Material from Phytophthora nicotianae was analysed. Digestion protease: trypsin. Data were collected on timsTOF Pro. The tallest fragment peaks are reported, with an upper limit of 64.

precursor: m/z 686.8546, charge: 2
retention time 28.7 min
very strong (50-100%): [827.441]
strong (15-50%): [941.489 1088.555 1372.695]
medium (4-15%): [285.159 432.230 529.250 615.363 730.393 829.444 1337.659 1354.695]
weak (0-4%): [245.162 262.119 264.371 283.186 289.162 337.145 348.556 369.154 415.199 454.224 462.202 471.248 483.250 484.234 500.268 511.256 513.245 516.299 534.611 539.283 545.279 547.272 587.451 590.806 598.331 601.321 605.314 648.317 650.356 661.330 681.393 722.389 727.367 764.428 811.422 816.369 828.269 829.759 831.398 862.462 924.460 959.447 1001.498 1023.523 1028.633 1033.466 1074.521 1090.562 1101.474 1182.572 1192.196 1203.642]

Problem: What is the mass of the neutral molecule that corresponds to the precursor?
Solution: 1371.695 Da [(m/z − 1.00728) × 2].

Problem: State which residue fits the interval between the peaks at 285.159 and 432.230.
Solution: gap=147.071; residue=phenylalanine (F); residue mass=147.068

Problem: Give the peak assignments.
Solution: 262.119 is internal FN; 285.159 is b3; 289.162 is y2; 415.199 is b4-NH3; 432.230 is b4; 471.248 is y8++; 516.299 is y4; 529.250 is b5-NH3; 598.331 is y5-NH3; 601.321 is y10++; 615.363 is y5; 730.393 is y6; 827.441 is y7; 924.460 is y8-NH3; 941.489 is y8; 1088.555 is y9

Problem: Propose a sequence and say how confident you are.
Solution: NGLFNPDVNLNR
Confidence: very strong, 99%

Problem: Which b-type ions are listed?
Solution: b3 and b4.

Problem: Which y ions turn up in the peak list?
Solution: y2, y4, y5, y6, y7, y8, y9 and y10.

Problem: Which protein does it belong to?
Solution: NADH dehydrogenase [ubiquinone] 1 alpha subcomplex subunit 4 (L917_03562, W2LQB6), residues 68 to 79; number of other genes with the same peptide: 1.

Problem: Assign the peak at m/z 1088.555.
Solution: m/z 1088.555: y9, the last 9 residues (FNPDVNLNR), charge 1+.